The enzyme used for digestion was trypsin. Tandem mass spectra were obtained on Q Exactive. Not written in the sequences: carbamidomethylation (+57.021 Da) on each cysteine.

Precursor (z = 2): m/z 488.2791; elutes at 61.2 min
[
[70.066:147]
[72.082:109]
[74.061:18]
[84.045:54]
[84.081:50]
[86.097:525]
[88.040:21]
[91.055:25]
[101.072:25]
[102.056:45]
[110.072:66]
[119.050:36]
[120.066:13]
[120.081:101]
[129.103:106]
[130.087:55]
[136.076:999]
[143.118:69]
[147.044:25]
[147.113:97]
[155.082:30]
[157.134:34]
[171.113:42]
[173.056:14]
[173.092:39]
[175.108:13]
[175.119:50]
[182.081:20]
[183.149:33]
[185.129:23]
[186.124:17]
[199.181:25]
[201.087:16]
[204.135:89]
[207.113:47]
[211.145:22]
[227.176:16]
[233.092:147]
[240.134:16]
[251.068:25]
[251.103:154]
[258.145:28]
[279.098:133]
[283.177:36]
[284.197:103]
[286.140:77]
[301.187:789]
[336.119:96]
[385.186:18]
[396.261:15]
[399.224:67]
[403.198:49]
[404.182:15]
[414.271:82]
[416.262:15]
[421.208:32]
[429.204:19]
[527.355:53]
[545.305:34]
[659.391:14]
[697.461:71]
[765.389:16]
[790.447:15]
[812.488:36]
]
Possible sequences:
- YDGILLPGK [near certain, 99%]
Precursor error: -0.0 ppm | Cleavages seen: 8 of 8 | Order taken from the database: none
Peak identities: 70.066 (immonium P), 84.081 (immonium K-NH3), 86.097 (immonium L/I), 88.040 (immonium D), 129.103 (y1-H2O), 130.087 (y1-NH3), 136.076 (immonium Y), 143.118 (GI-CO internal), 147.113 (y1), 155.082 (PG internal), 171.113 (GI internal), 173.056 (DG internal), 183.149 (LP-CO internal), 186.124 (y2-H2O), 199.181 (IL-CO internal), 204.135 (y2), 211.145 (LP internal), 227.176 (IL internal), 251.103 (a2), 279.098 (b2), 283.177 (y3-H2O), 284.197 (GIL internal), 286.140 (DGI internal), 301.187 (y3), 336.119 (b3), 396.261 (y4-H2O), 399.224 (DGIL internal), 414.271 (y4), 527.355 (y5), 697.461 (y7), 812.488 (y8)